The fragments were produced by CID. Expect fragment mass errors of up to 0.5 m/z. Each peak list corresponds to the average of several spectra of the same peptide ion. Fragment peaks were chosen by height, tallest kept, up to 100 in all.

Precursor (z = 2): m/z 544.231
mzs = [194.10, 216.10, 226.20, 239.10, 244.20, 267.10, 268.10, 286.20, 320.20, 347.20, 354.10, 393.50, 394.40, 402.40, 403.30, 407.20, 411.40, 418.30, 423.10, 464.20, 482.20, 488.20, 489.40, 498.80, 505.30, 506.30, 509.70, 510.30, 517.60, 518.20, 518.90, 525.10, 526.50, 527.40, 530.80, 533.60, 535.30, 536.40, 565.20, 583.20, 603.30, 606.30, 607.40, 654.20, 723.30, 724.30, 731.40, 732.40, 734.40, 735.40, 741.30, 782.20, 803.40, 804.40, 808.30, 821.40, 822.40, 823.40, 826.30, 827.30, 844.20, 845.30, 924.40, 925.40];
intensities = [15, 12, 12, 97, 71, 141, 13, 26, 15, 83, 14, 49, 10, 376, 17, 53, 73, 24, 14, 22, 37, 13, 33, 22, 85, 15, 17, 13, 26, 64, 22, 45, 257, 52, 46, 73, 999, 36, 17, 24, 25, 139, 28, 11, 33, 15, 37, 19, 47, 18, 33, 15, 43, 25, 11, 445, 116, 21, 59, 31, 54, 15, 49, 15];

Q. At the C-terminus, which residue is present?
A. Lysine, written K.

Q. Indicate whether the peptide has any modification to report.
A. Negative.

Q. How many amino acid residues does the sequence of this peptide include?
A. A total of 10 residues.

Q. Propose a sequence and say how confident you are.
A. YCSQTSACPK, 0.99

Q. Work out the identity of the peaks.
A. 239.10: a2, 244.20: y2, 267.10: b2, 347.20: y3, 402.40: y8-H2O++, 411.40: y8++, 418.30: y4, 464.20: b4-H2O, 482.20: b4, 505.30: y5, 506.30: y5 M+1, 535.30: parent-H2O++, 583.20: b5, 606.30: y6, 607.40: y6 M+1, 723.30: b7-H2O, 734.40: y7, 735.40: y7 M+1, 741.30: b7, 803.40: y8-H2O, 821.40: y8, 822.40: y8 M+1, 826.30: b8-H2O, 844.20: b8, 845.30: b8 M+1

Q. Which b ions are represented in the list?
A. b2, b4, b5, b7 and b8.